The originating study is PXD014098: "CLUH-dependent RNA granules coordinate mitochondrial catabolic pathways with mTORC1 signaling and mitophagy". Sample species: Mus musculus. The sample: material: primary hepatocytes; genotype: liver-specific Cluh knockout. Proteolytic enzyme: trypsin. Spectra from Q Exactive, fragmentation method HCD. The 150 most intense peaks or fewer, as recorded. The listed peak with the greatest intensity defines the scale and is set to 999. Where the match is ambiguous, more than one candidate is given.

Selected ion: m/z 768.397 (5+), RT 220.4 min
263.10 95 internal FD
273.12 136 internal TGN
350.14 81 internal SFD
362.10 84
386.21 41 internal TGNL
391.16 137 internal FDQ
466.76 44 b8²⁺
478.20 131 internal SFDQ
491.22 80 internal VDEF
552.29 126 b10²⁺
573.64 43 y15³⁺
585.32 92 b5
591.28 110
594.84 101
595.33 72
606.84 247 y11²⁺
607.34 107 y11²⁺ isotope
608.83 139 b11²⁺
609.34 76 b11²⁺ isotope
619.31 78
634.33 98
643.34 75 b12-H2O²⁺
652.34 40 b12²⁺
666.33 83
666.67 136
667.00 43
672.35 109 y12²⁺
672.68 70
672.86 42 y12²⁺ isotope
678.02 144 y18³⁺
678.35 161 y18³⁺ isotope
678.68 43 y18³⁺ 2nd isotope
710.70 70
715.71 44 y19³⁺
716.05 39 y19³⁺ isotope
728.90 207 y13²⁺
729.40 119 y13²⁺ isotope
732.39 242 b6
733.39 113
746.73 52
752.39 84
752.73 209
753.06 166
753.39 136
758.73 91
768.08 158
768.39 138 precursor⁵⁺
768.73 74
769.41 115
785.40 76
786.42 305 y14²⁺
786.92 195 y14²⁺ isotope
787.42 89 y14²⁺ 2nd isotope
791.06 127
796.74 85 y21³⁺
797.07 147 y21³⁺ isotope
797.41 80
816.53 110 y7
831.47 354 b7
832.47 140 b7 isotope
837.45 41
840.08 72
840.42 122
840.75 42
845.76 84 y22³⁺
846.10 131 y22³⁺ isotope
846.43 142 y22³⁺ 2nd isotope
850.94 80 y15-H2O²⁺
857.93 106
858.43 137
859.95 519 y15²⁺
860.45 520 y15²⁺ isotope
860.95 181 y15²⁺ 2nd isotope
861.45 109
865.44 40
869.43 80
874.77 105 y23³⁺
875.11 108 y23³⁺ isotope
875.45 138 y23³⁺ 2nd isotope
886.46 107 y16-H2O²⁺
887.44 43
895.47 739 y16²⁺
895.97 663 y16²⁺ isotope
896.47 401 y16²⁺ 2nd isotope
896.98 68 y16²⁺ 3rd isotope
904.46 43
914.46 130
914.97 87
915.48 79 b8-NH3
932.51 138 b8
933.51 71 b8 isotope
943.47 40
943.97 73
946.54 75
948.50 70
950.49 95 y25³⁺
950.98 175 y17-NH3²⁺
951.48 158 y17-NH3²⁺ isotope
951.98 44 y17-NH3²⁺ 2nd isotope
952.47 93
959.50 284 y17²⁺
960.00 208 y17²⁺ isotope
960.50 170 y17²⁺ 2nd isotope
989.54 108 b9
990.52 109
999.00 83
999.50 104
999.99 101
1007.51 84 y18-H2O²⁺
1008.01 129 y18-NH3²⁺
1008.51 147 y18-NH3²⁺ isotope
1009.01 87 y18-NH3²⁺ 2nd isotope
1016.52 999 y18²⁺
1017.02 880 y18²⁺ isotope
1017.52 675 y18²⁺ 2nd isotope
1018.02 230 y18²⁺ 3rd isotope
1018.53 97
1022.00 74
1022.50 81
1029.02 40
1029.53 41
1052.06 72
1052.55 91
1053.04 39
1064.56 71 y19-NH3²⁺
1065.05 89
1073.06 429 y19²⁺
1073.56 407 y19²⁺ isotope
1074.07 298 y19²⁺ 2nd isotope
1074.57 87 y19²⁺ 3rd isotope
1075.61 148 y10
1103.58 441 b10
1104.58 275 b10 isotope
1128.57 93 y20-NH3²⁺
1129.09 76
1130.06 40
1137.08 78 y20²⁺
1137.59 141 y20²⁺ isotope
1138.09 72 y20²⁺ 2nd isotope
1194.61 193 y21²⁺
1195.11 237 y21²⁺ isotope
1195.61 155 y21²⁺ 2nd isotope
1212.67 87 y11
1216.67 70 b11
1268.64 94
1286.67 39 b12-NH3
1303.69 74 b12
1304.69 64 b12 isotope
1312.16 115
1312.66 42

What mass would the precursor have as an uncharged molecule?
The calculation (m/z − 1.00728) × 5 returns 3836.949 Da.

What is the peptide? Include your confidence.
IKVDEFVTGNLSFDQINQAFDLMHSGDSIRTVLK [99%]

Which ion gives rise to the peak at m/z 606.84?
m/z 606.84 represents y11²⁺, namely the last 11 residues (HSGDSIRTVLK), charge 2+.